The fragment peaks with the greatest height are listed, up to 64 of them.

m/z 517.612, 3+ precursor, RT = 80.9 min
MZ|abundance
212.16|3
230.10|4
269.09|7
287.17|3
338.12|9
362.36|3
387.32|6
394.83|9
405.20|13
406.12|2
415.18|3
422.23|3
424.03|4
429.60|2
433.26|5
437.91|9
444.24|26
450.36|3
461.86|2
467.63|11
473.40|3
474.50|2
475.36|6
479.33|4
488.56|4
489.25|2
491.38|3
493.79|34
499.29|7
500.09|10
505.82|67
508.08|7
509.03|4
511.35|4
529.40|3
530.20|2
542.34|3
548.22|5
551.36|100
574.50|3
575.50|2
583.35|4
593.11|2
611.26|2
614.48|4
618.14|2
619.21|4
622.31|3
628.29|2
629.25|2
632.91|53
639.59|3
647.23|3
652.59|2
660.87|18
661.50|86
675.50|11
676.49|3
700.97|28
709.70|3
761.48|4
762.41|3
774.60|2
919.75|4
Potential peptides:
1) DNGYDVVIGIR(+10.01)PGR(+10.01) (prob. 80%)
2) DNGYDVVIGLR(+10.01)PGR(+10.01) (prob. 15%)
I/L variants: identical fragment masses.
Neutral mass: 1549.814 Da
Peak assignments under the best match:
- 675.50: y(6)
- 338.12: y(6)^2
- 394.83: y(7)^2 +I
- 444.24: y(8)^2 +V
- 493.79: y(9)^2 +V
- 551.36: y(10)^2 +D
- 632.91: y(11)^2 +Y
- 661.50: y(12)^2 +G
- 230.10: b(2) +DN
- 287.17: b(3) +G
- 467.63: b(9)^2
- 269.09: b(3)-18
- 676.49: y(6) iso1

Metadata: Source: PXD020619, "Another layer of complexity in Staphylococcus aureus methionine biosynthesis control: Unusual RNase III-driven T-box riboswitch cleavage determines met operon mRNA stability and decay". Species: Staphylococcus aureus subsp. aureus str. Newman. The protease here was trypsin. Precursors were fragmented using CID. Low-resolution MS/MS; allow 0.5 m/z on fragment masses.